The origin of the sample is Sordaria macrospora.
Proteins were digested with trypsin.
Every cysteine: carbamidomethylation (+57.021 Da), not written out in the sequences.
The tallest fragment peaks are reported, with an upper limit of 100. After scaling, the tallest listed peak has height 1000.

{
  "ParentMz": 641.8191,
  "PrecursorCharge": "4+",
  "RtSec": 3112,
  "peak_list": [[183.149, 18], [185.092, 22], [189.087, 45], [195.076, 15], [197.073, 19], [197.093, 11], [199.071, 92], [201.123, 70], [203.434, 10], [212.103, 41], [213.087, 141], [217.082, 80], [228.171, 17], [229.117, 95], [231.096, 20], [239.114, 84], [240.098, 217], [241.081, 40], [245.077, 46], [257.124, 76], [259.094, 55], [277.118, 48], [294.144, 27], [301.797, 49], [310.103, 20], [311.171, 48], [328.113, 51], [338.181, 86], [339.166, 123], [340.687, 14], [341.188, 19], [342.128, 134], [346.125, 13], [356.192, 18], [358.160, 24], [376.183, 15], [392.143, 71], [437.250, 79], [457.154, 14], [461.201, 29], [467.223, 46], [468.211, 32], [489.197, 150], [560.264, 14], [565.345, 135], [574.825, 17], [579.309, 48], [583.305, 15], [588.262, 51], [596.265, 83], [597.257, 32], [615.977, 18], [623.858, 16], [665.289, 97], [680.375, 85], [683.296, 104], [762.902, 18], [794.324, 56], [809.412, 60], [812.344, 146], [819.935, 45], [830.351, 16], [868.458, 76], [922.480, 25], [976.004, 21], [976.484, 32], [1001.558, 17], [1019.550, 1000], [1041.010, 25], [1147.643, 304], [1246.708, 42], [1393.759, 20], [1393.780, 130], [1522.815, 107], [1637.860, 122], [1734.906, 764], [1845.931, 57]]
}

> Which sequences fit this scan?
QQVEESEPDEFVKPLEDKVYR
Estimated confidence: 0.99

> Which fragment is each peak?
338.181 is y2, 437.250 is y3, 565.345 is y4, 680.375 is y5, 340.687 is y5²⁺, 809.412 is y6, 1019.550 is y8, 1147.643 is y9, 1246.708 is y10, 623.858 is y10²⁺, 1393.780 is y11, 1522.815 is y12, 1637.860 is y13, 1734.906 is y14, 976.004 is y16²⁺, 257.124 is b2, 356.192 is b3, 830.351 is b7, 1845.931 is y15-H2O, 239.114 is b2-H2O, 240.098 is b2-NH3, 339.166 is b3-NH3, 467.223 is b4-H2O, 468.211 is b4-NH3, 596.265 is b5-H2O, 597.257 is b5-NH3, 683.296 is b6-H2O, 812.344 is b7-H2O, 185.092 is PD-CO internal, 189.087 is ES-CO internal, 199.071 is ES-H2O internal, 201.123 is VE-CO internal, 213.087 is PD internal, 217.082 is ES internal, 228.171 is VK internal, 229.117 is VE internal, 231.096 is EE-CO internal, 241.081 is EE-H2O internal, 245.077 is DE internal, 259.094 is EE internal, 277.118 is EF internal, 328.113 is EES-H2O internal, 342.128 is EPD internal, 346.125 is EES internal, 358.160 is VEE internal, 376.183 is EFV internal, 392.143 is DEF internal, 489.197 is PDEF internal, 583.305 is PLEDK internal, 588.262 is PDEFV internal

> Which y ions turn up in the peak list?
y2, y3, y4, y5, y6, y8, y9, y10, y11, y12, y13, y14 and y16.